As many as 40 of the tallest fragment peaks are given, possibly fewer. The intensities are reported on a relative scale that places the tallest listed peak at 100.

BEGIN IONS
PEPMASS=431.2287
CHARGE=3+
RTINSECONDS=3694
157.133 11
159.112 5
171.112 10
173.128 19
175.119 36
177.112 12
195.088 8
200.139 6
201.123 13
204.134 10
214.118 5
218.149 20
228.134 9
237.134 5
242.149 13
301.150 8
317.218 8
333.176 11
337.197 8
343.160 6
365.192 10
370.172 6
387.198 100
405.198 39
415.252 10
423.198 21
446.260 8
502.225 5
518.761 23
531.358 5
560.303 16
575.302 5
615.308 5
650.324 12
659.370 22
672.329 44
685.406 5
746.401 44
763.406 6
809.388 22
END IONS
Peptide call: AAIGAVHGLDPDR
ID confidence: 0.99
Modified residues: none; Monoisotopic mass: 1290.6680 Da; Precursor mass error: -2.9 ppm; Backbone bonds with an ion: 8 of 12; Organism: Ruegeria pomeroyi; Residues whose order the peaks leave open: G4-V6, P11-D12
Peaks accounted for: 175.119 -> y1+ | 387.198 -> y3+ | 502.225 -> y4+ | 615.308 -> y5+ | 672.329 -> y6+ | 809.388 -> y7+ | 405.198 -> y7++ | 518.761 -> y10++ | 575.302 -> y11++ | 370.172 -> y3-NH3+ | 171.112 -> int IG | 195.088 -> int HG | 228.134 -> int GAV | 237.134 -> int VH | 242.149 -> int AIG | 365.192 -> int GAVH | 423.198 -> int HGLD

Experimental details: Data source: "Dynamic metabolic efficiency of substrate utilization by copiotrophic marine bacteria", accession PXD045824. The study's record names Alteromonas macleodii and Ruegeria pomeroyi DSS-3. enzyme=trypsin. Acquisition instrument: Orbitrap Fusion.